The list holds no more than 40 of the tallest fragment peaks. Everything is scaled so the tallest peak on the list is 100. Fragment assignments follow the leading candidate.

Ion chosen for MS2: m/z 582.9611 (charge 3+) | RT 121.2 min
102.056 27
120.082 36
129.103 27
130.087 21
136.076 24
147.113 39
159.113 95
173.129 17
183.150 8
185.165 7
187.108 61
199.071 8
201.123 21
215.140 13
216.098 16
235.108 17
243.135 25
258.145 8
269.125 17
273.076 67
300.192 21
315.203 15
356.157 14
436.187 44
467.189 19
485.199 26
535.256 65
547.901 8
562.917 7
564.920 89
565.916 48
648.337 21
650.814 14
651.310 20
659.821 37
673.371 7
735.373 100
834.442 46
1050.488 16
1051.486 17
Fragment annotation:
ion	m/z
y(1)	147.113
y(3)	436.187
y(4)	535.256
y(5)	648.337
y(6)	735.373
y(7)	834.442
y(12)^2	659.821
b(2)	187.108
b(3)	300.192
y(1)-H2O	129.103
y(1)-NH3	130.087
y(2)-H2O	258.145
y(12)-H2O^2	650.814
y(12)-NH3^2	651.310
a(2)	159.113
internal-SL-CO	173.129
internal-SL	201.123
internal-LE-CO	215.140
internal-LE	243.135
internal-PGN	269.125
internal-PGNS	356.157
internal-PGNSE	485.199
immonium E	102.056
Top hit: SVLEPGNSEVSLVC[+57.0215]EK, secure, 99%
Molecular formula: C73H123N19O28S; Share of listed intensity explained: 66%; Bonds covered: 9 of 15

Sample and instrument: The sample was prepared from Homo sapiens. Conditions of this sample: material: colorectal tissue, microdissected cells (FFPE); clinical group: normal mucosa. Fragmented by HCD.